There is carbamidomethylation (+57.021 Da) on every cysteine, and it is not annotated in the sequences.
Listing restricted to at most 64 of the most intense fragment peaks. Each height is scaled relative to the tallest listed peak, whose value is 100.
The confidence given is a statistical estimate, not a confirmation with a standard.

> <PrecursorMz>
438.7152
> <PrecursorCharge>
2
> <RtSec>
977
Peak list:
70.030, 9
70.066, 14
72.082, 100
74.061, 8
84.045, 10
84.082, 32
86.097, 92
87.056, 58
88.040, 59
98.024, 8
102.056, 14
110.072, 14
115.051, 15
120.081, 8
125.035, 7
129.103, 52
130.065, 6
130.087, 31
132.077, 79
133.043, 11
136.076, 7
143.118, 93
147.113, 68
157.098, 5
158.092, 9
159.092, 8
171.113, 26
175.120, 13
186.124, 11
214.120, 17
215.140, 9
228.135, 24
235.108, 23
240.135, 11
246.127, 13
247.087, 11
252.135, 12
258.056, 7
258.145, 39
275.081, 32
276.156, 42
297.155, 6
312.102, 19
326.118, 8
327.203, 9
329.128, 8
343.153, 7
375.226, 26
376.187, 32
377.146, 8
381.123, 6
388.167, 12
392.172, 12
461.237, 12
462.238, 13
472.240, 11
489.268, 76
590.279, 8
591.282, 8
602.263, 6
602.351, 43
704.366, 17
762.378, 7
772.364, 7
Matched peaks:
- immonium V, 72.082
- immonium L/I, 86.097
- y4+, 489.268
- y1+, 147.113
- a1+, 87.056
- y1-H2O+, 129.103
- y5+, 602.351
- y2+, 276.156
- y2-H2O+, 258.145
- b2+, 275.081
- immonium K-NH3, 84.082
- y1-NH3+, 130.087
- y3+, 375.226
- internal-IN, 228.135
- internal-NV, 214.120
- immonium E, 102.056
- b3+, 388.167
- internal-NV-CO, 186.124
- y4-NH3+, 472.240
- a2+, 247.087
- immonium C(cam), 133.043
- immonium E-H2O, 84.045
- internal-INV, 327.203
- y6+, 762.378
- b2-NH3+, 258.056
Hits: {"NCINVEK": "very high, 99%"}
Modifications: only the fixed ones
Explained intensity: 57%
Backbone bonds with an ion: 6 of 6
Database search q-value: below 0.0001
Taxon: Gibberella zeae

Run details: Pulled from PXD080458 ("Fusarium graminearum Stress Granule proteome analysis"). The sample was taken from Fusarium graminearum. Experimental condition: extract: stress granule-enriched fraction. Peptides were produced with trypsin as the protease. Source instrument: Q Exactive.